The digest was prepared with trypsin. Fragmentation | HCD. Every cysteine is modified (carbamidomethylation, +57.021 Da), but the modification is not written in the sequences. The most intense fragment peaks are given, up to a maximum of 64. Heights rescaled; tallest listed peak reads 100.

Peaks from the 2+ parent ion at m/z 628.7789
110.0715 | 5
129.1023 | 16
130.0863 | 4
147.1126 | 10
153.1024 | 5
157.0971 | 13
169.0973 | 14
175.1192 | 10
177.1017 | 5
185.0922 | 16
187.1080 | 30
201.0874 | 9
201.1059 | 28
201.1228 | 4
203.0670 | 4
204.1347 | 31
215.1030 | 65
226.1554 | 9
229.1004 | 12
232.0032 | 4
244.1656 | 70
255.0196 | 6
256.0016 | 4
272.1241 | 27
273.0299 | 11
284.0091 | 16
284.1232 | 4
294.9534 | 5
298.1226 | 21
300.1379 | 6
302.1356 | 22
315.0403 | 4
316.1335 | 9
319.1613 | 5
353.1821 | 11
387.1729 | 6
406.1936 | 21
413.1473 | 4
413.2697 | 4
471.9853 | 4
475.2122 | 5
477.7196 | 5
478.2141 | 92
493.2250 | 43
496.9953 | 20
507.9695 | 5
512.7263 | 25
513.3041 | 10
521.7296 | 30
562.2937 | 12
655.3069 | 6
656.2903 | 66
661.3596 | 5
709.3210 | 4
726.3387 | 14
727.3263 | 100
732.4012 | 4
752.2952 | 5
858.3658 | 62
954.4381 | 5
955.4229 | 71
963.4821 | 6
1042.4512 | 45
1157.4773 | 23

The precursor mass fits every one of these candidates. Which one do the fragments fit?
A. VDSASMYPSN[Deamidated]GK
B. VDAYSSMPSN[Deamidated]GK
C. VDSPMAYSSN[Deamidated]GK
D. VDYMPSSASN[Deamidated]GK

Option: C; peptide: VDSPMAYSSN[Deamidated]GK. Count of matched b and y ions: 11 for A, 8 for B, 15 for C and 8 for D.

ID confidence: near certain, 99%
Fragment ions: 129.1023 = y(1)-H2O, 130.0863 = y(1)-NH3, 147.1126 = y(1), 157.0971 = int. SP-CO, 185.0922 = int. SP, 187.1080 = a(2), 201.1059 = int. PM-CO, 203.0670 = int. DS, 204.1347 = y(2), 215.1030 = b(2), 229.1004 = int. PM, 284.1232 = b(3)-H2O, 298.1226 = int. SPM-H2O, 300.1379 = int. PMA, 302.1356 = b(3), 316.1335 = int. SPM, 319.1613 = y(3), 387.1729 = int. SPMA, 406.1936 = y(4), 475.2122 = y(5)-H2O, 478.2141 = y(9)(2+), 493.2250 = y(5), 512.7263 = y(10)-H2O(2+), 521.7296 = y(10)(2+), 656.2903 = y(6), 709.3210 = y(7)-H2O, 727.3263 = y(7), 858.3658 = y(8), 955.4229 = y(9), 1042.4512 = y(10), 1157.4773 = y(11)